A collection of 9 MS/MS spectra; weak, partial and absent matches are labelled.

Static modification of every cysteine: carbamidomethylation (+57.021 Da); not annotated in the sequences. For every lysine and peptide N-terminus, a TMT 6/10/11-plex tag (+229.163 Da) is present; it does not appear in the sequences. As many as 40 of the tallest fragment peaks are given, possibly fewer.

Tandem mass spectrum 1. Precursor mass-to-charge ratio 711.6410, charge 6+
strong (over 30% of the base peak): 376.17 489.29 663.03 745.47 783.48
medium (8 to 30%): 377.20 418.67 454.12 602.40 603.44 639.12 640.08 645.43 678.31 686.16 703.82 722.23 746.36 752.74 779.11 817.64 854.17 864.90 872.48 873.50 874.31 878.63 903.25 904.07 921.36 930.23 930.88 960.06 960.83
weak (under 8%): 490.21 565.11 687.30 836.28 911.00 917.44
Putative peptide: unknown

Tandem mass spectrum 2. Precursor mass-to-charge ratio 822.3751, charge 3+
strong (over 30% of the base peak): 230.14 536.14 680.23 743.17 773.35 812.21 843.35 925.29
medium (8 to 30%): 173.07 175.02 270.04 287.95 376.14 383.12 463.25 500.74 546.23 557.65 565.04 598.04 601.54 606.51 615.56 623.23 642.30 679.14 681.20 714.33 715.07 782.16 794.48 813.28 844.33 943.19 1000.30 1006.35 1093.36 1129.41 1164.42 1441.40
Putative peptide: SS[Phospho]CVSLGETAASYYGSCK (prob. 50%); else S[Phospho]SCVSLGETAASYYGSCK (prob. 45%)
Protein match: cGMP-inhibited 3',5'-cyclic phosphodiesterase 3B (PDE3B, Q13370)
Fragment ions for the first candidate: 680.23 = y4, 843.35 = y5, 743.17 = b4, 812.21 = b13++ or b5-H2O, 925.29 = b6-H2O, 536.14 = y2, 1093.36 = y7, 943.19 = b6, 376.14 = y1, 642.30 = b10-H2O++, 1006.35 = y6, 623.23 = y3, 500.74 = b7++, 1441.40 = b12-H2O, 1000.30 = b7, 1129.41 = b8, 1164.42 = y8, 546.23 = b3-H3PO4, 615.56 = b9++

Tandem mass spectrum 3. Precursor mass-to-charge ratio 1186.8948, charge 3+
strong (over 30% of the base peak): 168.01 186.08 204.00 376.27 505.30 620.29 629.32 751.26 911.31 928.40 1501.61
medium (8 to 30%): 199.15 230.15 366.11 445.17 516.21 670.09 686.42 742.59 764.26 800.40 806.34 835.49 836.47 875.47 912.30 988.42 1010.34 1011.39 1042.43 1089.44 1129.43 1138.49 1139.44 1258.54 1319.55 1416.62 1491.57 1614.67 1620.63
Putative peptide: SQALGNQNSENEILLEGDDDTLS[Phospho]SVDEK (prob. 85%); else SQALGNQNSENEILLEGDDDTLSS[Phospho]VDEK (prob. 10%)
Formula: C138[13C]8H239N36[15N]2O62P; Protein match: Lipopolysaccharide-responsive and beige-like anchor protein (LRBA, P50851)
Fragment ions for the first candidate: 751.26 = b12++, 629.32 = b4, 505.30 = y2, 620.29 = y3, 376.27 = y1, 1501.61 = b12, 928.40 = b7, 1258.54 = b10, 1491.57 = y12-H3PO4, 988.42 = y7-H3PO4, 800.40 = b6, 516.21 = b3, 1042.43 = b8, 875.47 = y6-H3PO4, 1089.44 = y8-H3PO4, 686.42 = b5, 806.34 = y5, 1614.67 = b13, 445.17 = b2, 1416.62 = y24-H3PO4++, 1620.63 = y13-H3PO4, 1319.55 = y10-H3PO4, 1129.43 = b9

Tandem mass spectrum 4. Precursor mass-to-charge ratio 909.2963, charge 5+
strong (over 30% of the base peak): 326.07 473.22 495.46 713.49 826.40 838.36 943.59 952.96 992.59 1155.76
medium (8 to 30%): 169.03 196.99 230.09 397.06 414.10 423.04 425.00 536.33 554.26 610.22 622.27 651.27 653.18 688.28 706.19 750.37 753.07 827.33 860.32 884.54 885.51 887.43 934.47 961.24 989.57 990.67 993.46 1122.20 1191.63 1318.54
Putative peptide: no peptide assigned

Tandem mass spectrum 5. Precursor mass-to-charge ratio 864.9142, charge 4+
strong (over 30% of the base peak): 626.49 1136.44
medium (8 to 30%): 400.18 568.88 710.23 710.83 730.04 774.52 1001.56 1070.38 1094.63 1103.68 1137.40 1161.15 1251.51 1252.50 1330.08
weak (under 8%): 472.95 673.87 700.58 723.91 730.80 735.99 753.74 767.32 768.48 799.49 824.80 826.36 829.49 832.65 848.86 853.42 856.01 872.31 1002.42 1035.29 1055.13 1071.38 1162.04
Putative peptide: no confident match

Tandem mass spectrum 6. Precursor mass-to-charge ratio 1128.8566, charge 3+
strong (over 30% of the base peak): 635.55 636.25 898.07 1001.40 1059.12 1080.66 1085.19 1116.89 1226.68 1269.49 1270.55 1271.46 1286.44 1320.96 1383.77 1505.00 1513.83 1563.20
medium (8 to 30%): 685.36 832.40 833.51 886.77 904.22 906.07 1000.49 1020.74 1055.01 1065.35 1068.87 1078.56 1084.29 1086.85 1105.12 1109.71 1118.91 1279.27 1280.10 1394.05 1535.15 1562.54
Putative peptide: unidentified

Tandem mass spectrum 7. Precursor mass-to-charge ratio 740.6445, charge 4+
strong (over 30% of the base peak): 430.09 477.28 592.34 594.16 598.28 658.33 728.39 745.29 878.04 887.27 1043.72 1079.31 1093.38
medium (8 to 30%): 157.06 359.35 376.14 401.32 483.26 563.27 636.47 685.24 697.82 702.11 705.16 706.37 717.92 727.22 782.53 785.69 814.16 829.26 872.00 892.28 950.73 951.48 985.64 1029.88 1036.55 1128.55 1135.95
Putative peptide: EAVESFAGS[Phospho]PLSYRPVAIALDTK (prob. 90%); else EAVESFAGSPLS[Phospho]YRPVAIALDTK (prob. 5%)
Formula: C125[13C]8H214N29[15N]2O42P; Protein match: Pyruvate kinase PKLR (PKLR, P30613)
Fragment ions for the first candidate: 658.33 = b4, 1079.31 = b19-H3PO4++, 592.34 = y3, 1043.72 = b18-H3PO4++, 745.29 = b5, 477.28 = y2, 887.27 = y14++, 430.09 = b2, 892.28 = b6, 727.22 = b5-H2O, 376.14 = y1, 950.73 = b15++, 985.64 = y17-H3PO4++, 1128.55 = b19++, 705.16 = y4, 1135.95 = b20-H3PO4++, 359.35 = b1 or y1-NH3

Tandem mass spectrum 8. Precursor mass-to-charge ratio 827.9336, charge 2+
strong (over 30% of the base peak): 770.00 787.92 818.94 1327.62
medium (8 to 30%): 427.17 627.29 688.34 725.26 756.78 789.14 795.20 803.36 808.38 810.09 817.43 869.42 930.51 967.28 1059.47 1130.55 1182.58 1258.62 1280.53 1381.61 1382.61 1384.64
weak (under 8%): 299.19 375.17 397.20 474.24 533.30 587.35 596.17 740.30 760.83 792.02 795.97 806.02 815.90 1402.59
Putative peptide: S[Phospho]QAELETLVLSR (prob. 99%)
Formula: C65[13C]4H121N17[15N]O26P; Protein match: Perilipin-5 (PLIN5, Q00G26)
Fragment ions: 818.94 = parent-H2O++, 930.51 = y8, 688.34 = y6, 1258.62 = y11, 1130.55 = y10, 817.43 = y7, 869.42 = b6-H3PO4, 725.26 = b4, 1059.47 = y9, 627.29 = b4-H3PO4, 1182.58 = b9-H3PO4, 967.28 = b6, 1280.53 = b9, 427.17 = b2-H3PO4, 375.17 = y3, 740.30 = b5-H3PO4, 596.17 = b3, 397.20 = b1, 587.35 = y5, 474.24 = y4

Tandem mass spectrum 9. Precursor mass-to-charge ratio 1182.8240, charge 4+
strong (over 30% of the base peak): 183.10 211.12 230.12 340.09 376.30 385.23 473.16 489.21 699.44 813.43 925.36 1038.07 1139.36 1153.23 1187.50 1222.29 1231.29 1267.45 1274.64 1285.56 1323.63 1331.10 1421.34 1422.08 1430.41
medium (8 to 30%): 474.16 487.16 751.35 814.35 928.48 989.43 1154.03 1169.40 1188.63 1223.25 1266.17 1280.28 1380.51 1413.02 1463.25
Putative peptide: unknown

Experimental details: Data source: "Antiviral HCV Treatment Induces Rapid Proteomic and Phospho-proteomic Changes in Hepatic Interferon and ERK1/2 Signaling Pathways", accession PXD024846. The sample comes from Homo sapiens. Measurements were performed with Orbitrap Fusion as the instrument. The fragment scans are low resolution (about ±0.5 m/z).